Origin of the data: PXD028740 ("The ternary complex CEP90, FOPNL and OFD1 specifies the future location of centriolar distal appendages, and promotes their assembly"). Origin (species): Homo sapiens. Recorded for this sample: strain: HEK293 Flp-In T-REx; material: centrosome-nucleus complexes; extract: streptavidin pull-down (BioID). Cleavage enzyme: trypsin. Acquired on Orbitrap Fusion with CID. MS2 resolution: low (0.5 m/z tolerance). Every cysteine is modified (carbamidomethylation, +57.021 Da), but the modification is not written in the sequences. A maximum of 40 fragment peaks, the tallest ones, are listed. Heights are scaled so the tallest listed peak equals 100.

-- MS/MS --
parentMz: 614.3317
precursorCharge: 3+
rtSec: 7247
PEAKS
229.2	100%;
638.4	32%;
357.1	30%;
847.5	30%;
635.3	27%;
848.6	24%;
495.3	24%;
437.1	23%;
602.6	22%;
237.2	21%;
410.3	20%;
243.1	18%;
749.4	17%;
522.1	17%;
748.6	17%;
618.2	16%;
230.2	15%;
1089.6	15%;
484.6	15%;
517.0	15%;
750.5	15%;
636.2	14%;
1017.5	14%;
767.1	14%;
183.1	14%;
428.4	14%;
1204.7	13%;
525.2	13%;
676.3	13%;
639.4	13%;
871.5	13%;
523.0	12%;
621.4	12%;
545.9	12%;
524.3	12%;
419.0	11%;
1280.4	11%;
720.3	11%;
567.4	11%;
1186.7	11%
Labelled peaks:
229.2 y2+
357.1 y3+
428.4 y4+
638.4 y6+
522.1 b4+
635.3 b5+
748.6 b6+
847.5 b7+
1089.6 b9+
602.6 b10++
410.3 y4-H2O+
621.4 y6-NH3+
618.2 b5-NH3+
237.2 a2+
636.2 b5+ 13C
639.4 y6+ 13C
Rank 1: TYQELLVNQNPIAQPL, probability 99%
Modifications: none
Error: +0.1 ppm
Share of listed intensity explained: 53%
Bonds covered: 9 of 15
Protein match: H/ACA ribonucleoprotein complex subunit 2 (NHP2, Q9NX24)
Location: 23-38
Precursor neutral mass: 1839.973 Da